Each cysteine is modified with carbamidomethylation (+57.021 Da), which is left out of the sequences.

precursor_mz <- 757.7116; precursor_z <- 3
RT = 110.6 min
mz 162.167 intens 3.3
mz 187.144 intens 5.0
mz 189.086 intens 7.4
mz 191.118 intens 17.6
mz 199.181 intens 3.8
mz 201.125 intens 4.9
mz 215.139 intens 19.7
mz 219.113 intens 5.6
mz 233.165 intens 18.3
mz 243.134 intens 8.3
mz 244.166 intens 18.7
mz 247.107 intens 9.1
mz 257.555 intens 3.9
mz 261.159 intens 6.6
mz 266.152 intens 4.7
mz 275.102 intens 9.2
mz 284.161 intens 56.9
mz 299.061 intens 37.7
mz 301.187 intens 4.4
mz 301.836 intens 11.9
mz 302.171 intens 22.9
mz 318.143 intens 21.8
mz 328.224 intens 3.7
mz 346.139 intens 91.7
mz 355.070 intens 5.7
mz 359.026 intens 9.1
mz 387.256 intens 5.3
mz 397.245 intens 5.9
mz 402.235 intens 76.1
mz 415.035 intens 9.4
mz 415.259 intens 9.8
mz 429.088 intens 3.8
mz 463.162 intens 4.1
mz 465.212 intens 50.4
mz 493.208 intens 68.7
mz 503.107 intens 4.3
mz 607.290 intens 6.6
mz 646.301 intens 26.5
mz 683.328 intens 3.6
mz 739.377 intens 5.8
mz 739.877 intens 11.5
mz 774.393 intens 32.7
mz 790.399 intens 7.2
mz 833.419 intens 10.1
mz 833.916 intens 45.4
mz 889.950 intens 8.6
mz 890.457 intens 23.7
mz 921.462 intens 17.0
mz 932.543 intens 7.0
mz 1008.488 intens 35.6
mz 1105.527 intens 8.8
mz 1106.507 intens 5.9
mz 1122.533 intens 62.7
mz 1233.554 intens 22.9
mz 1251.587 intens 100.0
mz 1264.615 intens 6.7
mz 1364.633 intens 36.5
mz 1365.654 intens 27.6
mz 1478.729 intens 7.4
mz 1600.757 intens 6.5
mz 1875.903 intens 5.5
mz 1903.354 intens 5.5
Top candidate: (pyro)-QYAFLSTLLENSFKEDTGPK
Est. probability: 0.99
Close rivals: -
Modified residues: cyclisation to pyroglutamate on the N-terminus | Calculated mass: 2270.1107 Da | Mass error: +1.0 ppm | Matched intensity: 72% | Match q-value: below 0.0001 | Source protein: Mediator of RNA polymerase II transcription subunit 1 (SMACR_05560, A0A8S8ZW10) | Residues: 524-543 | Residues whose order the peaks leave open: Q1-Y2, S6-T7, E15-D16, P19-K20
Marked peaks:
244.166	y2+
301.187	y3+
402.235	y4+
646.301	y6+
774.393	y7+
921.462	y8+
1008.488	y9+
1122.533	y10+
1251.587	y11+
739.377	y13++
833.419	y15++
889.950	y16++
275.102	b2+
346.139	b3+
493.208	b4+
284.161	y3-NH3+
1105.527	y10-NH3+
1233.554	y11-H2O+
247.107	a2+
318.143	a3+
465.212	a4+
187.144	internal TL-CO
189.086	internal ST
191.118	internal AF-CO
201.125	internal LS
215.139	internal TL
219.113	internal AF
233.165	internal FL-CO
243.134	internal LE
261.159	internal FL
302.171	internal LST
328.224	internal TLL

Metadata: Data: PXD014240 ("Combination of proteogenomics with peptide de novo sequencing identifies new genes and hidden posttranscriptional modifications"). The sample originates from Sordaria macrospora. The sample: strain: R19027 (wild type); genotype: wild type; genome: PRJNA391581; material: mycelium; time: 7 days; medium: BMM liquid medium; method: trypsin digestion, pH 8. Peptides were generated by digestion with trypsin.